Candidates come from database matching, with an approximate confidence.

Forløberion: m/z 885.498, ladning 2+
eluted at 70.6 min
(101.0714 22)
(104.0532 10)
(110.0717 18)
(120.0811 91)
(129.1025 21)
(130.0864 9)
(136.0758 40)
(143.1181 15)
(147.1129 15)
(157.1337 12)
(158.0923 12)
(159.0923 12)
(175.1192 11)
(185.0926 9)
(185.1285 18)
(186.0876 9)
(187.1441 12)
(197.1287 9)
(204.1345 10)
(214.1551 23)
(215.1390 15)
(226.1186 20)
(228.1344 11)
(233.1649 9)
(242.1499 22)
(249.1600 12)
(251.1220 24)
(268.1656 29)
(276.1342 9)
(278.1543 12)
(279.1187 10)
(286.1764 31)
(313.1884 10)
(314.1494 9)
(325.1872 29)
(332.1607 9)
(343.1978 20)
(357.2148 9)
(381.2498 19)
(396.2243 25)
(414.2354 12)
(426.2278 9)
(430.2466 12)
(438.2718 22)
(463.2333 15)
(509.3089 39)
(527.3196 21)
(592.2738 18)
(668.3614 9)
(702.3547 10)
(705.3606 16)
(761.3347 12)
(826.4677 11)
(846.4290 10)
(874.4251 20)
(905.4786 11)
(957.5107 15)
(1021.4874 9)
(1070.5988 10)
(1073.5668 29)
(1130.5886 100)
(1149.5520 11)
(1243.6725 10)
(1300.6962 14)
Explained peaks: 101.0714: Q immonium, 129.1025: y1-H2O, 130.0864: y1-NH3, 147.1129: y1, 157.1337: a2, 185.1285: b2, 242.1499: int(IAG), 268.1656: b3-H2O, 286.1764: b3, 343.1978: int(TIAG), 381.2498: b4-H2O, 396.2243: int(GIPQ), 509.3089: b6-H2O, 527.3196: b6, 592.2738: y4, 705.3606: y5, 905.4786: y7, 1130.5886: y9, 1243.6725: y10, 1300.6962: y11
Rank 1: AITIAGIPQSIIE[Carbamidomethyl]C[Carbamidomethyl]VK
Confidence in the match: very low, 30%
Other candidates: another sequence or form - moderate, 70%
Observed mass: 1768.981 Da

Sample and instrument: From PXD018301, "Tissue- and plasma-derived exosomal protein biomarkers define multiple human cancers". Organisms in this study: Homo sapiens and Mus musculus. Proteins were digested with trypsin. Fragment ions were generated by HCD.